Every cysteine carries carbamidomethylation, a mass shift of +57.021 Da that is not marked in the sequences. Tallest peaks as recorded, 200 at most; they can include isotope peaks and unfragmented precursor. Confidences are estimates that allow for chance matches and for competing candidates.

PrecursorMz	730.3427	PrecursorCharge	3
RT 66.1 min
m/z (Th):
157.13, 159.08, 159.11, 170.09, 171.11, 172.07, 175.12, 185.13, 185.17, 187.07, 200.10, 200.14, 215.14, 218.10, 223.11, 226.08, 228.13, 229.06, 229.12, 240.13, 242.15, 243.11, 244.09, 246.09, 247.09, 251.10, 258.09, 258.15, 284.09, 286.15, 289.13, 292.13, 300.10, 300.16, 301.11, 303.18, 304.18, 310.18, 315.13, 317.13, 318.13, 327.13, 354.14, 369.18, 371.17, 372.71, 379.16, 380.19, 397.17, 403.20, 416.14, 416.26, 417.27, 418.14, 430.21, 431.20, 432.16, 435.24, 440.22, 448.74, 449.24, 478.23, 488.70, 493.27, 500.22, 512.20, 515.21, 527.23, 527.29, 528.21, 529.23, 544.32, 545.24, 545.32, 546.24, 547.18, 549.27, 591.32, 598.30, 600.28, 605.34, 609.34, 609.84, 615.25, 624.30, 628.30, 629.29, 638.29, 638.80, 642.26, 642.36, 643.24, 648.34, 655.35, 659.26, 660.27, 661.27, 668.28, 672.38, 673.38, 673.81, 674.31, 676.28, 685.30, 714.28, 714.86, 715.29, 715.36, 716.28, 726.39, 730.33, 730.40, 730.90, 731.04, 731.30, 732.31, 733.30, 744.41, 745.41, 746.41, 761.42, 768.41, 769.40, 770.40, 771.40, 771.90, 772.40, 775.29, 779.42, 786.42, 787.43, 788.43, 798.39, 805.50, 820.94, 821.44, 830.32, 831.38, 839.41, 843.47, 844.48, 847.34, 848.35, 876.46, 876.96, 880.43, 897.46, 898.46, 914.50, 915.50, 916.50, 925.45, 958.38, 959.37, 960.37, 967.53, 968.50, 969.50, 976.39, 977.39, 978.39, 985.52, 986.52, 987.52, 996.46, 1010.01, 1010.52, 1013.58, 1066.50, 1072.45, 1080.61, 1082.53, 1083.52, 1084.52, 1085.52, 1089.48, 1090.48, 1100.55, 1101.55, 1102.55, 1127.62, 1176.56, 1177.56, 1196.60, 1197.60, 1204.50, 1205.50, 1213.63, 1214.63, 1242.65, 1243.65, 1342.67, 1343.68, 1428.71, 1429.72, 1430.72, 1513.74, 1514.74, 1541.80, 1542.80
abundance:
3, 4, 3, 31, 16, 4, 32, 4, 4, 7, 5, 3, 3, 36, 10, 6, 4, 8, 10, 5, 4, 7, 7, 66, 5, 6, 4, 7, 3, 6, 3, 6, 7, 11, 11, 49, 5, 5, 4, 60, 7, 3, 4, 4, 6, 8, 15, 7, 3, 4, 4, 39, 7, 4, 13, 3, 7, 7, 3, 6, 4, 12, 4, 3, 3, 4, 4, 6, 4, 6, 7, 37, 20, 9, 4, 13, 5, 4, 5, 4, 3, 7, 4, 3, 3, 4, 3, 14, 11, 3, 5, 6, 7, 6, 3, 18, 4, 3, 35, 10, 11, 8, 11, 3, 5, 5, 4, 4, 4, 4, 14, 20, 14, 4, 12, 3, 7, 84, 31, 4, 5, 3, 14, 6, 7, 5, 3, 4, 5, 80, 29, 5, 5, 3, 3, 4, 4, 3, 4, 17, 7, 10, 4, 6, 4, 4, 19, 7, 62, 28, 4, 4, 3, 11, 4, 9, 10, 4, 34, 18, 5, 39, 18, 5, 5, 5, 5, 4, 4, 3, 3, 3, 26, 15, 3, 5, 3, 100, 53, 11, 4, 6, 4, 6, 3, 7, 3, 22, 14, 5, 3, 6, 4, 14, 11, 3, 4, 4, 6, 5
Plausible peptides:
1. NMALDMGNEIDAQNQQIQR (confidence 99%)
Modified residues: none | Formula: C87H145N29O33S2 | Calculated monoisotopic mass: 2188.0001 Da | Mass error: +2.8 ppm | Backbone bonds with an ion: 16 of 18 | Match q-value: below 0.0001 | Neutral mass: 2188.006 Da
Annotation:
ion	m/z
AL-28 internal	157.13
DA-28 internal	159.08
GN internal	172.07
y1	175.12
AL internal	185.13
DA internal	187.07
AQ internal	200.10
a2	218.10
NE-18 internal	226.08
b2-17	229.06
LD internal	229.12
QI internal	242.15
QN internal	243.11
NE internal	244.09
b2	246.09
b2 isotope	247.09
y2-17	286.15
a3	289.13
b3-17	300.10
ALD internal	300.16
GNE internal	301.11
y2	303.18
y2 isotope	304.18
DAQ internal	315.13
b3	317.13
b3 isotope	318.13
QNQ internal	371.17
y3	416.26
y3 isotope	417.27
DMGN internal	418.14
b4	430.21
MALD internal	431.20
MGNE internal	432.16
b5-18	527.23
y4-17	527.29
b5-17	528.21
y4	544.32
b5	545.24
y4 isotope	545.32
b5 isotope	546.24
y5-17	655.35
b6-17	659.26
y5	672.38
y5 isotope	673.38
b6	676.28
b7-17	716.28
b7	733.30
y6-17	769.40
y6-17 isotope	770.40
y6	786.42
y6 isotope	787.43
y6 2nd isotope	788.43
b8-17	830.32
b8	847.34
b8 isotope	848.35
y7-17	897.46
y7-17 isotope	898.46
b9-18	958.38
b9-17	959.37
b9-17 isotope	960.37
y8-17	968.50
y8-17 isotope	969.50
b9	976.39
b9 isotope	977.39
b9 2nd isotope	978.39
y8	985.52
y8 isotope	986.52
y8 2nd isotope	987.52
b10-17	1072.45
y9-18	1082.53
y9-17	1083.52
y9-17 isotope	1084.52
y9-17 2nd isotope	1085.52
b10	1089.48
b10 isotope	1090.48
y9	1100.55
y9 isotope	1101.55
y9 2nd isotope	1102.55
y10-17	1196.60
y10-17 isotope	1197.60
b11	1204.50
b11 isotope	1205.50
y10	1213.63
y10 isotope	1214.63
y11	1342.67
y11 isotope	1343.68
y13	1513.74
y13 isotope	1514.74

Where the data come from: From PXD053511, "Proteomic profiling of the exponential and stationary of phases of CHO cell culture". The sample was obtained from Cricetulus griseus. Conditions of this sample: strain: CHO-K1GS (non-antibody producing); material: cell pellet; medium: CD FortiCHO with 4 mM L-glutamine; treatment: cycloheximide before harvest; dose: 100 µg/ml for 5 min; time: 96 h (exponential phase). For digestion, trypsin was used. Instrument and fragmentation method: Orbitrap Eclipse, HCD.